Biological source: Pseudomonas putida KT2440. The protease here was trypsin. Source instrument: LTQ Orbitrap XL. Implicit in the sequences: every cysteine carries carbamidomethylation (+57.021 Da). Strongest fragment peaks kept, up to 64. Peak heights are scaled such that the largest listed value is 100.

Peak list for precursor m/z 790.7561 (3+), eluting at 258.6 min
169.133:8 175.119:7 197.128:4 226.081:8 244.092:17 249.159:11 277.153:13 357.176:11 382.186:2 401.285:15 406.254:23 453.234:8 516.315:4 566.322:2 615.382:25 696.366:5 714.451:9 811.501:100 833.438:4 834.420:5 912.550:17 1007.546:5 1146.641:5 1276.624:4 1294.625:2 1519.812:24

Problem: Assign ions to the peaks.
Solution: {"169.133": "internal PV-CO", "175.119": "y1", "197.128": "internal PV", "226.081": "b2-H2O", "244.092": "b2", "357.176": "b3", "382.186": "internal HPF", "401.285": "y3", "406.254": "y7(2+)", "453.234": "b4-NH3", "516.315": "y4", "566.322": "b5-NH3", "615.382": "y5", "714.451": "y6", "811.501": "y7", "833.438": "b7-H2O", "834.420": "b7-NH3", "912.550": "y8", "1007.546": "y17(2+)", "1146.641": "y10", "1519.812": "y13"}

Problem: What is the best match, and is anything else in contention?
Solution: QDILLMHPFESFTPVVDLLR
Conf.: 99%

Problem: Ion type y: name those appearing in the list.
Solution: y1, y3, y4, y5, y6, y7, y8, y10, y13 and y17.

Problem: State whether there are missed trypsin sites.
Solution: Missed sites: 0.